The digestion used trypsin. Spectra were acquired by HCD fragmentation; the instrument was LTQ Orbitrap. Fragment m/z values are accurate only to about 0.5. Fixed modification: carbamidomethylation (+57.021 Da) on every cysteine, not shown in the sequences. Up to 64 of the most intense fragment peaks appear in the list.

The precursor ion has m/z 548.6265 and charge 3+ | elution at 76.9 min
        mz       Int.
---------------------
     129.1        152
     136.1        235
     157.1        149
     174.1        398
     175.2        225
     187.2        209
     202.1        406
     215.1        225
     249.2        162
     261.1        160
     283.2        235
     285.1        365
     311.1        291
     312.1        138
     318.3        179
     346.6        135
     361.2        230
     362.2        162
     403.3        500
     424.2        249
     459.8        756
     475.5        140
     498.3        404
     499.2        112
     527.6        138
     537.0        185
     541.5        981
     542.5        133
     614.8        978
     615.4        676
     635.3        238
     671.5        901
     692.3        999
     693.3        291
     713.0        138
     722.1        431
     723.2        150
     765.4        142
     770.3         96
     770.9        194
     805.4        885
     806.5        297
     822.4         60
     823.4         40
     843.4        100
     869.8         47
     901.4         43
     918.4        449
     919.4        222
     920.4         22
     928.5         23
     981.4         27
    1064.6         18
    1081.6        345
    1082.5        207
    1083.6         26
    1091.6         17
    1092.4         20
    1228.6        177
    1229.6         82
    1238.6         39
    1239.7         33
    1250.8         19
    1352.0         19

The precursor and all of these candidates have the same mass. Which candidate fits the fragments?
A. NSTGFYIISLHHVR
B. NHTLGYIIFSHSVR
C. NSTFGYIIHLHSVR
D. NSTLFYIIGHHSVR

NSTLFYIIGHHSVR, choice D. The b and y ions that match come to 5 for A, 5 for B, 8 for C and 20 for D.

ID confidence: very high
Peaks accounted for: 136.1 -> imm. Y | 157.1 -> y1-H2O+ | 174.1 -> a2+ | 202.1 -> b2+ | 285.1 -> b3-H2O+ | 318.3 -> y5++ | 346.6 -> y6++ | 361.2 -> y3+ | 403.3 -> y7++ | 459.8 -> y8++ | 498.3 -> y4+ | 499.2 -> y4+ 13C | 541.5 -> y9++ | 614.8 -> y10++ | 635.3 -> y5+ | 671.5 -> y11++ | 692.3 -> y6+ | 693.3 -> y6+ 13C | 713.0 -> y12-H2O++ | 722.1 -> y12++ | 765.4 -> y13++ | 805.4 -> y7+ | 806.5 -> y7+ 13C | 822.4 -> b7-NH3+ | 823.4 -> b7-NH3+ 13C | 901.4 -> y8-NH3+ | 918.4 -> y8+ | 919.4 -> y8+ 13C | 1081.6 -> y9+ | 1082.5 -> y9+ 13C | 1228.6 -> y10+ | 1229.6 -> y10+ 13C